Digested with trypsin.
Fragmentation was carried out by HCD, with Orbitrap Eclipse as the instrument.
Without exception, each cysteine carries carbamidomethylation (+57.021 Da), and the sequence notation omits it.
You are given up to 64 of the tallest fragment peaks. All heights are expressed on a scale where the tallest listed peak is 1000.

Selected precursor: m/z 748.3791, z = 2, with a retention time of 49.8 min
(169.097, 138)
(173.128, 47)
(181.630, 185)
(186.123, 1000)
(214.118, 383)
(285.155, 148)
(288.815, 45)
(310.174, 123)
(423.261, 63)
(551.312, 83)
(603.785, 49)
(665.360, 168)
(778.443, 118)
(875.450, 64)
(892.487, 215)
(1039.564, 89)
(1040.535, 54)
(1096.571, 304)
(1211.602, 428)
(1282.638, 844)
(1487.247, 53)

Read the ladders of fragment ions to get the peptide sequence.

The precursor's neutral mass is 1494.744 Da, given m/z 748.3791 and charge 2+.

With water plus a proton (19.018) as the starting point, the y ladder from the C-terminus reads:
y2 310.174: +291.156 = a gap that may be K + Y (this step gives no order)
y3 423.261: +113.087 = L/I
y4 551.312: +128.051 = Q
y5 665.360: +114.048 = N
y6 778.443: +113.083 = L/I
y7 892.487: +114.044 = N
y8 1039.564: +147.077 = F
y9 1096.571: +57.007 = G
y10 1211.602: +115.031 = D
y11 1282.638: +71.036 = A
From the final y ion to the whole peptide (MH+): 213.11 = a gap that may be G + R, or N + V (this step gives no order)

b series read N-terminus first; origin at a proton (1.007):
b2 214.118: +213.111 = a gap that may be G + R, or N + V (this step gives no order)
b3 285.155: +71.037 = A

Putting the steps together: (213.111 Da)ADGFNLNQL(291.156 Da). This is not a full sequence. I and L are not distinguished.

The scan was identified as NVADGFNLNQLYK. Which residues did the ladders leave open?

Gap 213.111 -> NV (213.111)
Gap 291.156 -> YK (291.158)
Its calculated mass is 1494.747 Da, and the precursor gives 1494.744.

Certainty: 99%
Fragment ions: [(186.12, "a2"), (1282.64, "y11"), (1211.60, "y10"), (214.12, "b2"), (1096.57, "y9"), (892.49, "y7"), (665.36, "y5"), (285.16, "b3"), (310.17, "y2"), (778.44, "y6"), (1039.56, "y8"), (551.31, "y4"), (875.45, "y7-17"), (423.26, "y3")]